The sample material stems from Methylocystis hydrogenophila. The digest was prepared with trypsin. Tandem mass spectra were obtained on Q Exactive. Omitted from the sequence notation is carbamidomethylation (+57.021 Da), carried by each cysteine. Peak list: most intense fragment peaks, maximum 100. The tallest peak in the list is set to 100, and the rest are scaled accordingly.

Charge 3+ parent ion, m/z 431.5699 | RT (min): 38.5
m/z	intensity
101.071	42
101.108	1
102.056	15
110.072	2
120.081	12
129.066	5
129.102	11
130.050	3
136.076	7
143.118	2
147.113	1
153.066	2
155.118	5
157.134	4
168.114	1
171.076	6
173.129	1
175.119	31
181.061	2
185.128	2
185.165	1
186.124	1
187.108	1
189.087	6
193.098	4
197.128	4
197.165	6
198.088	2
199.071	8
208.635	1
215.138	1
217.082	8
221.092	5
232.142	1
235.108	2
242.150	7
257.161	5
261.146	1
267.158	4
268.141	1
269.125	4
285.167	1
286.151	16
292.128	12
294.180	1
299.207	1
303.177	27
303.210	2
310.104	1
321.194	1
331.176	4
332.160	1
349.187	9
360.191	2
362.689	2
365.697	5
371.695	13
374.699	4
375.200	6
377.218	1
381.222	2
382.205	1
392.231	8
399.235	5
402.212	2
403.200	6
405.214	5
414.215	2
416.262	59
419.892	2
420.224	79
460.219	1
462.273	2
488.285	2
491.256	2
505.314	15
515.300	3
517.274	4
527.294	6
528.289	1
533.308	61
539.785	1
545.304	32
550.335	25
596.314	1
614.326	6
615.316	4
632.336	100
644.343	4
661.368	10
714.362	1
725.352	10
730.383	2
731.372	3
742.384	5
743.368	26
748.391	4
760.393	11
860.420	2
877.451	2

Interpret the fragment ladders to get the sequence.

A neutral mass of 1291.688 Da follows from the precursor at m/z 431.5699 with charge 3+.

y series from the C-terminal end, starting value H2O + H+ (19.018):
y1 175.119: +156.101 = R
y2 303.177: +128.058 = Q
y3 416.262: +113.085 = L/I
y4 545.304: +129.042 = E
y5 632.336: +87.032 = S
y6 760.393: +128.057 = Q
Spacing between the final y ion and MH+: 532.30 = an unassigned stretch

b-ion ladder, read starting at the N-terminus, from a single proton (1.007):
b2 186.124: +185.117 = possibly G + K
b3 349.187: +163.063 = Y
b4 420.224: +71.037 = A
b5 533.308: +113.084 = L/I
b6 661.368: +128.060 = Q

Partial sequence: [185.117]YALQSELQR. I and L are not distinguished.

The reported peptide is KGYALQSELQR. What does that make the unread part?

185.117: KG, 185.116 by calculation
Peptide mass: 1291.688 Da (calculated).

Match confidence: 99%
Marked peaks: [(175.119, "y1"), (303.177, "y2"), (416.262, "y3"), (208.635, "y3++"), (545.304, "y4"), (632.336, "y5"), (760.393, "y6"), (186.124, "b2"), (349.187, "b3"), (420.224, "b4"), (533.308, "b5"), (267.158, "b5++"), (661.368, "b6"), (374.699, "b7++"), (285.167, "y2-H2O"), (286.151, "y2-NH3"), (399.235, "y3-NH3"), (527.294, "y4-H2O"), (614.326, "y5-H2O"), (615.316, "y5-NH3"), (742.384, "y6-H2O"), (743.368, "y6-NH3"), (371.695, "y6-H2O++"), (168.114, "b2-H2O"), (331.176, "b3-H2O"), (332.160, "b3-NH3"), (402.212, "b4-H2O"), (403.200, "b4-NH3"), (515.300, "b5-H2O"), (644.343, "b6-NH3"), (730.383, "b7-H2O"), (731.372, "b7-NH3"), (365.697, "b7-H2O++"), (860.420, "b8-NH3"), (101.108, "a1"), (321.194, "a3"), (392.231, "a4"), (505.314, "a5"), (157.134, "internal-AL-CO"), (185.128, "internal-AL"), (189.087, "internal-SE-CO"), (193.098, "internal-GY-CO"), (199.071, "internal-SE-H2O"), (217.082, "internal-SE"), (221.092, "internal-GY"), (235.108, "internal-YA"), (242.150, "internal-LQ"), (292.128, "internal-GYA"), (405.214, "internal-GYAL"), (101.071, "immonium Q"), (102.056, "immonium E"), (136.076, "immonium Y")]